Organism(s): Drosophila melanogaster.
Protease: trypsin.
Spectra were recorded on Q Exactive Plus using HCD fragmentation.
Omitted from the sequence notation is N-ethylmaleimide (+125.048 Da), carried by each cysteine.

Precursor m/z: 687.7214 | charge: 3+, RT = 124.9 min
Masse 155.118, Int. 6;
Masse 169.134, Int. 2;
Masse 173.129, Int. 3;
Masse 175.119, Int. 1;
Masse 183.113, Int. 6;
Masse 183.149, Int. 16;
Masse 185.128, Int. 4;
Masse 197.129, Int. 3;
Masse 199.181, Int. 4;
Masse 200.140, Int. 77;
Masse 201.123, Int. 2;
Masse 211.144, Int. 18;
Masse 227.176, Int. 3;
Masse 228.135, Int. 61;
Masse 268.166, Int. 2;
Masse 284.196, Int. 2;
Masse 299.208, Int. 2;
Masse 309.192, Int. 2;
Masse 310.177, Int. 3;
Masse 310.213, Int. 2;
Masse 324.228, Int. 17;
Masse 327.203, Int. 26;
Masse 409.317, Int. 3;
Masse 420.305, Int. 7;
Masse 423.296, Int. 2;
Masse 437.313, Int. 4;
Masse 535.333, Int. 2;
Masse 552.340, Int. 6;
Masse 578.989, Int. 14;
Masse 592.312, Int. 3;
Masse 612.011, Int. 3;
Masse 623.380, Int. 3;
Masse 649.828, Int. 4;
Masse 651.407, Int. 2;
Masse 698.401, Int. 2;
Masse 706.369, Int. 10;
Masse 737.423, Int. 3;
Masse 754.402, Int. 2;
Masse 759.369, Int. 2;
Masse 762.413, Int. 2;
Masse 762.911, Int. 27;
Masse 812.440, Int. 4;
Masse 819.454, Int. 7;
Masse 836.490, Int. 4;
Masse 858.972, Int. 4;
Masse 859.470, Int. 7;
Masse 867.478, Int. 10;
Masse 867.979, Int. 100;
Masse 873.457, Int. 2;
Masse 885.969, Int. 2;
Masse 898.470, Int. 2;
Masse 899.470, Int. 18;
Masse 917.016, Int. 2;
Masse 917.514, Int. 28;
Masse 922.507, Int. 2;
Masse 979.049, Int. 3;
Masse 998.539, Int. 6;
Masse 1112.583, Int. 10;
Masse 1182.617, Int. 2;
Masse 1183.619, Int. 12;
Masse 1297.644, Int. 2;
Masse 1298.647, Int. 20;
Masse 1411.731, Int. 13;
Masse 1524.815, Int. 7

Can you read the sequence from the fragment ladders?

Precursor: m/z 687.7214; charge: 3+; neutral mass: 2060.142 Da.

Reading from the C-terminal end, the y series starts at water plus a proton (19.018):
y1 185.128: +166.110 = R(+10.01)
y2 284.196: +99.068 = V
y3 420.305: +136.109 = K(+8.01)
y4 535.333: +115.028 = D
y5 698.401: +163.068 = Y
y6 812.440: +114.039 = N
y7 899.470: +87.030 = S
y8 998.539: +99.069 = V
y9 1112.583: +114.044 = N
y10 1183.619: +71.036 = A
y11 1298.647: +115.028 = D
y12 1411.731: +113.084 = L/I
y13 1524.815: +113.084 = L/I
From the last y ion up to MH+: 536.33 = a gap, left open

From the N-terminus, the b series, with one proton (1.007) as its origin:
b2 228.135: +227.128 = a gap that fits A + R, or L/I + N, or Q + V (order open)
b3 327.203: +99.068 = V

Across the two ladders, b 327.203 to the complement of y 1524.815: 210.14 = a gap that fits L/I + P (order open)

Partial sequence: [227.128 Da]V[210.14 Da]LLDANVSNYDK[Label:13C(6)15N(2)]VR[Label:13C(6)15N(4)]. Any L could be I.

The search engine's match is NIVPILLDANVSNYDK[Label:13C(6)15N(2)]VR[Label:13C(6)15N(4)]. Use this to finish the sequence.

227.128: NI, 227.127 by calculation
210.14: PI, 210.137 by calculation
The peptide's calculated mass is 2060.139 Da.

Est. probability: 99%
Identified fragments: 867.979 (y15^2+), 200.140 (a2), 228.135 (b2), 917.514 (y16^2+), 762.911 (y13^2+), 327.203 (b3), 1298.647 (y11), 211.144 (int. PI), 899.470 (y7), 324.228 (int. PIL), 183.149 (int. PI-28), 578.989 (y15^3+), 1411.731 (y12), 1183.619 (y10), 706.369 (y12^2+), 1112.583 (y9), 819.454 (y14^2+), 859.470 (y15-17^2+), 1524.815 (y13), 420.305 (y3), 552.340 (int. PILLD), 998.539 (y8), 649.828 (y11^2+), 185.128 (y1), 199.181 (int. IL-28), 858.972 (y15-18^2+), 437.313 (int. PILL), 812.440 (y6), 227.176 (int. IL), 592.312 (y10^2+), 612.011 (y16^3+), 310.177 (b3-17), 197.129 (int. VP), 623.380 (int. PILLDA), 423.296 (int. IVPI), 309.192 (b3-18), 284.196 (y2), 310.213 (int. IVP), 535.333 (y4), 698.401 (y5), 754.402 (y13-17^2+), 169.134 (int. VP-28), 299.208 (a3)